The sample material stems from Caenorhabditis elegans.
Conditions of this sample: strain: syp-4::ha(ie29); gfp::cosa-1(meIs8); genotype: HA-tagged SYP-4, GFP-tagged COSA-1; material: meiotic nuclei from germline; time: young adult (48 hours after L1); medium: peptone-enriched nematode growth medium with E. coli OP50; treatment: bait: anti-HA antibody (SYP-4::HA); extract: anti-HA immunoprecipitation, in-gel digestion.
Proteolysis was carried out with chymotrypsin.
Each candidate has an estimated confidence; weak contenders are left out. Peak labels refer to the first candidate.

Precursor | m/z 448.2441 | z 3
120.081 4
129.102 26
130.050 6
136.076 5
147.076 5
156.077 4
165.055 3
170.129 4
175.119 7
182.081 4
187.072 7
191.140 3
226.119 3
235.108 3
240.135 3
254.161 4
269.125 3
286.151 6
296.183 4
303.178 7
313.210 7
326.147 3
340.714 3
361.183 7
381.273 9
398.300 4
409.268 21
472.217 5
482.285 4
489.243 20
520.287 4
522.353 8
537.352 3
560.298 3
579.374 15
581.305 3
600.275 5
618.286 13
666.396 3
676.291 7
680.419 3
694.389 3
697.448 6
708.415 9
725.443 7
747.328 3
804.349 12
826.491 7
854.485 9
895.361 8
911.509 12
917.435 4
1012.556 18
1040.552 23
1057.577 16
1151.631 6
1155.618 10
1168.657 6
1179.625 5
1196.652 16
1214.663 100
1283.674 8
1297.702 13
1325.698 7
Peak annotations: 130.050 = y1-17 | 147.076 = y1 | 286.151 = y2-17 | 296.183 = b2-17 | 303.178 = y2 | 313.210 = b2 | 398.300 = a3 | 409.268 = b3-17 | 472.217 = y4-17 | 489.243 = y4 | 522.353 = b4-17 | 579.374 = b5-17 | 600.275 = y5-18 | 618.286 = y5 | 697.448 = a6 | 708.415 = b6-17 | 725.443 = b6 | 747.328 = y6 | 804.349 = y7 | 826.491 = a7 | 854.485 = b7 | 911.509 = b8 | 917.435 = y8 | 1012.556 = a9 | 1040.552 = b9 | 1168.657 = a10 | 1179.625 = b10-17 | 1196.652 = b10
Suggested sequence: RRILGEEGERQ - 99%
Modified residues: none
Precursor mass error: -0.6 ppm
Intensity explained: 46%
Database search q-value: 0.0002
Source protein: DUF5683 domain-containing protein (CELE_R144.11, Q95QB7)
Protein positions: 253-263
Precursor neutral mass: 1341.710 Da
Cleavage: one end was not made by the enzyme